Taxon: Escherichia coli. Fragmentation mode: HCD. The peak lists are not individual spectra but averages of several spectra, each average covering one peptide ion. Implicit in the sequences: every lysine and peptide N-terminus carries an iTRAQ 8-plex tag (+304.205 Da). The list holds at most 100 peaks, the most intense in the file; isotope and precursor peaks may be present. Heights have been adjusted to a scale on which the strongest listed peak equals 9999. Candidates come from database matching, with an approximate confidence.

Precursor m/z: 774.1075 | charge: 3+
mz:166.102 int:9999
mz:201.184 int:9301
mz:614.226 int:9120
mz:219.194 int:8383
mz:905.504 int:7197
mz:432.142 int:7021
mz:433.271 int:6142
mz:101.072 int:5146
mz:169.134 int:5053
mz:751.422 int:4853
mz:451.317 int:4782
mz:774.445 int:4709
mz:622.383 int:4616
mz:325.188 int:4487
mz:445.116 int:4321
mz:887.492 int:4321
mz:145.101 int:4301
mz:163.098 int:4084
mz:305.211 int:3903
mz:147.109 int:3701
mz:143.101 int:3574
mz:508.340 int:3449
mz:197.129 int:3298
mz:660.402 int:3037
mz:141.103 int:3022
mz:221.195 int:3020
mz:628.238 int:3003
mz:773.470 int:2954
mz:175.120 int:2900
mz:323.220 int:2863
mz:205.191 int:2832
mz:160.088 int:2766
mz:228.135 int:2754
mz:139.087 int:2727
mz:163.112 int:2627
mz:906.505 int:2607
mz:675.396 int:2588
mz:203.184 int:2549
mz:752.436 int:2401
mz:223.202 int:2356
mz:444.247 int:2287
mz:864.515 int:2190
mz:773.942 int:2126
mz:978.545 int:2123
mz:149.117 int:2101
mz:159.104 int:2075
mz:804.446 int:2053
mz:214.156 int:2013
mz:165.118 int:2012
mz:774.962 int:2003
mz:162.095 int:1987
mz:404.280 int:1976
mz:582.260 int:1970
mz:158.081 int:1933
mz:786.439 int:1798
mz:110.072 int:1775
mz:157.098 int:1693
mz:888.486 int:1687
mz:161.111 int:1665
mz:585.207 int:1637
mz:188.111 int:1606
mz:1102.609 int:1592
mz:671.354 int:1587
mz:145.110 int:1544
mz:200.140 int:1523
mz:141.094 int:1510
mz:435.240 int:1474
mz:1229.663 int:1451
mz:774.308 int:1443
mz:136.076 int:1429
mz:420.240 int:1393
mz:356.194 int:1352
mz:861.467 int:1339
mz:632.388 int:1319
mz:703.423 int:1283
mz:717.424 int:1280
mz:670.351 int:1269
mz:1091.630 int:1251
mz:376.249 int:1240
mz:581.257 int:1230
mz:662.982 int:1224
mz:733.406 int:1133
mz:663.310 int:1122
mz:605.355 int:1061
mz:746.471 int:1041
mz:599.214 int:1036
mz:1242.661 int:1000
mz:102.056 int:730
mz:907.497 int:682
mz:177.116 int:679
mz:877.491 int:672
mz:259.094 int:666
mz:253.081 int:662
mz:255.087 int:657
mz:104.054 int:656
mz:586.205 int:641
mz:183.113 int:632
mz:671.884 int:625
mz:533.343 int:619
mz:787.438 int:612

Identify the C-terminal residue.
K, lysine.

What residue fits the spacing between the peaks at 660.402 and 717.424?
The spacing of 57.022 matches glycine (G), whose residue mass is 57.021.

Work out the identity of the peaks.
| m/z | ion |
|---|---|
| 905.504 | b6 |
| 433.271 | b1 |
| 101.072 | imm(Q) |
| 751.422 | y4 |
| 451.317 | y1 |
| 622.383 | y3 |
| 325.188 | int. PVQ |
| 887.492 | b6-H2O |
| 305.211 | tag ion |
| 508.340 | y2 |
| 660.402 | b3 |
| 906.505 | b6 M+1 |
| 752.436 | y4 M+1 |
| 864.515 | y5 |
| 978.545 | y6 |
| 804.446 | b5 |
| 786.439 | b5-H2O |
| 888.486 | b6-H2O M+1 |
| 1229.663 | b9 |
| 356.194 | int. QLN |
| 632.388 | a3 |
| 717.424 | b4 |
| 1091.630 | y7 |
| 733.406 | y4-H2O |
| 605.355 | y3-NH3 |
| 102.056 | imm(E) |
| 907.497 | b6 M+2 |
| 787.438 | b5-H2O M+1 |

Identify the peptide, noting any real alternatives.
- QVQGSTPVQLNLENGK (99%)